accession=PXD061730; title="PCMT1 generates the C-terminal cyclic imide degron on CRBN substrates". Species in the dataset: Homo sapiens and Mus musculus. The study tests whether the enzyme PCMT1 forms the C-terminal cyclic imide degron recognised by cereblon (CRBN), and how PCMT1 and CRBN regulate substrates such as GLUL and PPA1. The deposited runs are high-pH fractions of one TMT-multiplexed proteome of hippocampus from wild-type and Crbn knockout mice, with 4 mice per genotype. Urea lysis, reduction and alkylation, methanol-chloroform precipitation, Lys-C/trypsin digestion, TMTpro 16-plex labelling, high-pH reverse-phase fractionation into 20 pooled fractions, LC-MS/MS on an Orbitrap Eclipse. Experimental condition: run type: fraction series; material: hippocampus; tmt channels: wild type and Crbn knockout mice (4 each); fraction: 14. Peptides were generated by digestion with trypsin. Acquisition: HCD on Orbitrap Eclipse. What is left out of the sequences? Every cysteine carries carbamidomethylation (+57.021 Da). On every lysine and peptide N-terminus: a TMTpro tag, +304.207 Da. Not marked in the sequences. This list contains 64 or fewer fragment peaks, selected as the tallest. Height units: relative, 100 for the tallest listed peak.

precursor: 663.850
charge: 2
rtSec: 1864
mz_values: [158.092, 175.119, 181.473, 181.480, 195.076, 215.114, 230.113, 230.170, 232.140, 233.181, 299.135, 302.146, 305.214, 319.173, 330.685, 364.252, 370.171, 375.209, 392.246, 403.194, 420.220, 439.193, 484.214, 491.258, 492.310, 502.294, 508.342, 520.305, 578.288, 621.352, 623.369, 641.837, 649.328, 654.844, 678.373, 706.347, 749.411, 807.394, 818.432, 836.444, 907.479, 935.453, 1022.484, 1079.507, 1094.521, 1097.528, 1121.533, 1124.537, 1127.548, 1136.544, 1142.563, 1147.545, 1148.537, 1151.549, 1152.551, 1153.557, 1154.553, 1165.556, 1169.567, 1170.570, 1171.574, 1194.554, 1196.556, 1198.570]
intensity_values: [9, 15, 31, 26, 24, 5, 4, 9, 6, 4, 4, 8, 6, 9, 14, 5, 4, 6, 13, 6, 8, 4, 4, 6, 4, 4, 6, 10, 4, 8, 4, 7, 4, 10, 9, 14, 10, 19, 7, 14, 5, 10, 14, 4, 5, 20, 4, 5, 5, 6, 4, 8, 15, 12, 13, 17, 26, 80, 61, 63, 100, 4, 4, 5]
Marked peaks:
mz,ion
175.119,y1 +R
232.140,y2 +G
319.173,y3 +S
420.220,y4 +T
491.258,y5 +A
578.288,y6 +S
649.328,y7 +A
706.347,y8 +G
807.394,y9 +T
935.453,y10 +Q
392.246,b1 +S
520.305,b2 +Q
621.352,b3 +T
678.373,b4 +G
749.411,b5 +A
836.444,b6 +S
907.479,b7 +A
158.092,y1-NH3
215.114,y2-NH3
302.146,y3-NH3
403.194,y4-NH3
502.294,b2-H2O
818.432,b6-H2O
364.252,a1
492.310,a2
654.844,parent-H2O²⁺
230.113,int TGA
305.214,cleaved tag
Best hit: SQTGASATSGR, probability 99%
Calculated mass: 1325.6860 Da; Cleavages seen: 10 of 10; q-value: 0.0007; Protein's organism: Mus musculus; Neutral mass: 1325.685 Da